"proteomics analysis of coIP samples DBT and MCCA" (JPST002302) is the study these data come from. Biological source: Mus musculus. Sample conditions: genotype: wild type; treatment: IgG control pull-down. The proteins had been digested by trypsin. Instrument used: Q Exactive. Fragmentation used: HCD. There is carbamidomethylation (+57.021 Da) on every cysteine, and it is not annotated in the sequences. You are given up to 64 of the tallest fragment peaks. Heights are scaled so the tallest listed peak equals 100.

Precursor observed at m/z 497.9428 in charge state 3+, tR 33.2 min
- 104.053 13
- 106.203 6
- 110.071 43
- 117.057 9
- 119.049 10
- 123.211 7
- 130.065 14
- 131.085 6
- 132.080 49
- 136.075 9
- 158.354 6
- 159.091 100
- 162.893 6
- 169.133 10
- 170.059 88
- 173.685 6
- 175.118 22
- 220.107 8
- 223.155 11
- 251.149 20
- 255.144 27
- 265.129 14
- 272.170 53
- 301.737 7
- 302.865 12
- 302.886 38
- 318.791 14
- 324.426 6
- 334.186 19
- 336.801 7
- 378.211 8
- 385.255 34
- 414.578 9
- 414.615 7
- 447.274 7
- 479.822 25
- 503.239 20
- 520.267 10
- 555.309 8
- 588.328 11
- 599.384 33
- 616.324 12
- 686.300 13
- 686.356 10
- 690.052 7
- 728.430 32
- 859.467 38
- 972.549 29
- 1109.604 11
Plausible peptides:
  WPVHLMETLLPR, probability 99%
Error: -0.1 ppm | Explained intensity: 52% | Organism: Mus musculus
Fragment matches: 175.118 y1, 272.170 y2, 385.255 y3, 599.384 y5, 728.430 y6, 859.467 y7, 972.549 y8, 1109.604 y9, 555.309 y9++, 520.267 b4, 255.144 y2-NH3, 223.155 int(HL-CO), 251.149 int(HL), 334.186 int(PVH), 104.053 immonium M, 110.071 immonium H, 159.091 immonium W